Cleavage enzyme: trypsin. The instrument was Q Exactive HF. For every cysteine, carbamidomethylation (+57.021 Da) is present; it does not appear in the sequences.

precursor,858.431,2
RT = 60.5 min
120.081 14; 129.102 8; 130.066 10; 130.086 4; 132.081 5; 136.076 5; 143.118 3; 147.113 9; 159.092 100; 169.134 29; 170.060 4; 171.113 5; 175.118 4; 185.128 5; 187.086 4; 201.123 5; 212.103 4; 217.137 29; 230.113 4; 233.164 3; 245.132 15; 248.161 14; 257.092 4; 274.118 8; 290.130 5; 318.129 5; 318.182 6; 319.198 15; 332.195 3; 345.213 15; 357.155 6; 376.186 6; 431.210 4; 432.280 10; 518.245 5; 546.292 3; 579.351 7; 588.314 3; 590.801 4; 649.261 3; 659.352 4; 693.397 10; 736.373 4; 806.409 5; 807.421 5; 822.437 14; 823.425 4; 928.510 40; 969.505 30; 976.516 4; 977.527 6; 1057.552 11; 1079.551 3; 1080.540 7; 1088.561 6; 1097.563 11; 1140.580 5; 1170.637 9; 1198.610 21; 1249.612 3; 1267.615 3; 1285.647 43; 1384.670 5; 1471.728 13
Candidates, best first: {"LMWSTQFENFLATK": "high"}
Modifications: none
Molecular formula: C80H118N18O22S
Theoretical neutral mass: 1714.8389 Da
Matched intensity: 64%
Bond coverage: 12 of 13
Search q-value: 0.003
Neutral mass: 1714.847 Da
Identified fragments:
120.081 14 "imm(F)"; 129.102 8 "y1-H2O"; 130.066 10 "?"; 130.086 4 "y1-NH3"; 132.081 5 "?"; 136.076 5 "?"; 143.118 3 "?"; 147.113 9 "y1"; 159.092 100 "imm(W)"; 169.134 29 "?"; 170.060 4 "?"; 171.113 5 "?"; 175.118 4 "?"; 185.128 5 "internal-LA"; 187.086 4 "?"; 201.123 5 "?"; 212.103 4 "internal-TQ-H2O"; 217.137 29 "a2"; 230.113 4 "internal-TQ"; 233.164 3 "?"; 245.132 15 "b2"; 248.161 14 "y2"; 257.092 4 "?"; 274.118 8 "internal-WS"; 290.130 5 "internal-MW-CO"; 318.129 5 "internal-MW"; 318.182 6 "?"; 319.198 15 "y3"; 332.195 3 "internal-FLA"; 345.213 15 "?"; 357.155 6 "?"; 376.186 6 "?"; 431.210 4 "b3"; 432.280 10 "y4"; 518.245 5 "b4"; 546.292 3 "?"; 579.351 7 "y5"; 588.314 3 "?"; 590.801 4 "y10-H2O++"; 649.261 3 "?"; 659.352 4 "?"; 693.397 10 "y6"; 736.373 4 "?"; 806.409 5 "?"; 807.421 5 "?"; 822.437 14 "y7"; 823.425 4 "?"; 928.510 40 "?"; 969.505 30 "y8"; 976.516 4 "?"; 977.527 6 "?"; 1057.552 11 "?"; 1079.551 3 "y9-H2O"; 1080.540 7 "y9-NH3"; 1088.561 6 "?"; 1097.563 11 "y9"; 1140.580 5 "?"; 1170.637 9 "?"; 1198.610 21 "y10"; 1249.612 3 "?"; 1267.615 3 "?"; 1285.647 43 "y11"; 1384.670 5 "?"; 1471.728 13 "y12"